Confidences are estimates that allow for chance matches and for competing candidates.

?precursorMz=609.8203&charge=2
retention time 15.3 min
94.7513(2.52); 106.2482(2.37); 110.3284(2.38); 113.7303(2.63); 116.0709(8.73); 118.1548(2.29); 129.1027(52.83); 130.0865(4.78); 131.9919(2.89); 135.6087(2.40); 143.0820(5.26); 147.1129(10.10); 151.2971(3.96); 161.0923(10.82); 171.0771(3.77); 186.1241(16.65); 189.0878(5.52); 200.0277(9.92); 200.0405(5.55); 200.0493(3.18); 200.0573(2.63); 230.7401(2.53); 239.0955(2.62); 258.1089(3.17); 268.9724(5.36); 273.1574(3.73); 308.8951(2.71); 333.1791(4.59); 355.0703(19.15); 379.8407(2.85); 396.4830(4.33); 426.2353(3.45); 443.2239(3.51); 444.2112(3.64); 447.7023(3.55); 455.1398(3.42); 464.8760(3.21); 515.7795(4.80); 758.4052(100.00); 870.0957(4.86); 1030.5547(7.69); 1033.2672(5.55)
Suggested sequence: STSGKPSIQGEK
Confidence: 0.90
PTMs: none
Mass error: +0.7 ppm
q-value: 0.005
From protein: RNA-binding transcriptional accessory protein (FUT82_00330, A0A0B7GXM5)
Measured neutral mass: 1217.626 Da
Residues whose order the peaks leave open: S1-T2, S3-I8, G10-E11
Ion assignments:
147.11 → y1
333.18 → y3
1030.55 → y10
515.78 → y10²⁺
189.09 → b2
758.41 → b8
129.10 → y1-H2O
130.09 → y1-NH3
171.08 → b2-H2O
258.11 → b3-H2O
443.22 → b5-H2O
444.21 → b5-NH3
161.09 → a2
186.12 → int(GK)
273.16 → int(SGK)
426.24 → int(PSIQ)

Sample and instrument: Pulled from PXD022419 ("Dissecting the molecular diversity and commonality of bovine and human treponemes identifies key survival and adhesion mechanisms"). Conditions of this sample: organism: Treponema phagedenis; material: cell pellet. Proteolysis was carried out with trypsin. The peptides were measured on Q Exactive.